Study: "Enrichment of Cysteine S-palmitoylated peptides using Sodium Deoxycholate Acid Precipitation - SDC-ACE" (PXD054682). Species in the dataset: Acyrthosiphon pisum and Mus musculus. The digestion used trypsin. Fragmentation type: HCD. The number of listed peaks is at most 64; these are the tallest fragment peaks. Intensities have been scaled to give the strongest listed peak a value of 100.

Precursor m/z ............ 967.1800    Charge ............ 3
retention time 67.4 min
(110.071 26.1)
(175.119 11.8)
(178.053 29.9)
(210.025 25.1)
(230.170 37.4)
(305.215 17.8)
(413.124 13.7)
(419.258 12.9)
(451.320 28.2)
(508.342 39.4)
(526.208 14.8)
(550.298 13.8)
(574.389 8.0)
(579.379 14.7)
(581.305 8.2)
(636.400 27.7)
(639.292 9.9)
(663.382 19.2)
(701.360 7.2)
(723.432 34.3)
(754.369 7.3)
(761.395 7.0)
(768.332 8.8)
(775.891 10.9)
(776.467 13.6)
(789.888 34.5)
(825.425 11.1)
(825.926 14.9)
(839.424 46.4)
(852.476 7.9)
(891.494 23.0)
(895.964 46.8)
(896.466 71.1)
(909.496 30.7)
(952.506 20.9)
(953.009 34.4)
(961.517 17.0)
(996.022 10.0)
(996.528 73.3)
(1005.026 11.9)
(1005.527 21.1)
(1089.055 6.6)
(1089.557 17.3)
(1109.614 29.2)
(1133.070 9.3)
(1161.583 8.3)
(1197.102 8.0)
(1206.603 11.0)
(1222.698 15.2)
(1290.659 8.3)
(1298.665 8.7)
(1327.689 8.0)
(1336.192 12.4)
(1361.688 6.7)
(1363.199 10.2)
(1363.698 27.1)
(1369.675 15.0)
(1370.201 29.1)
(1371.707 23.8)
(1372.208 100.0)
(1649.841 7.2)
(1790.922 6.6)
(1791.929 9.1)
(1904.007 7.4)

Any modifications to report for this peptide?
Yes. Modification entry: a TMTpro tag on the N-terminus, carbamidomethylation on C10 and a TMTpro tag on K21.

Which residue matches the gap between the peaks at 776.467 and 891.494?
The distance between the peaks is 115.027, which fits the residue mass of aspartate (D), 115.027.

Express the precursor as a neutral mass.
Multiplying (m/z − 1.00728) by 3 gives a neutral mass of 2898.518 Da.

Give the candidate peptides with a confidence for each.
[+304.2071]-NMIIDRENQC[+57.0215]VIISGESGAGK[+304.2071]
Certainty: high

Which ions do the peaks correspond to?
451.320 y1, 508.342 y2, 579.379 y3, 636.400 y4, 723.432 y5, 852.476 y6, 909.496 y7, 996.528 y8, 1109.614 y9, 1222.698 y10, 1005.026 y16^2+, 419.258 b1, 550.298 b2, 663.382 b3, 776.467 b4, 891.494 b5, 789.888 b10^2+, 839.424 b11^2+, 1790.922 b12, 895.964 b12^2+, 1904.007 b13, 952.506 b13^2+, 996.022 b14^2+, 1089.055 b16^2+, 701.360 b9-NH3^2+, 305.215 intact tag, 896.466 b12^2+ M+1, 953.009 b13^2+ M+1, 1005.527 y16^2+ M+1, 1791.929 b12 M+1

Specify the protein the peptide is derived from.
Unconventional myosin-Ie (Myo1e, E9Q634, Mus musculus), residues 98 to 118.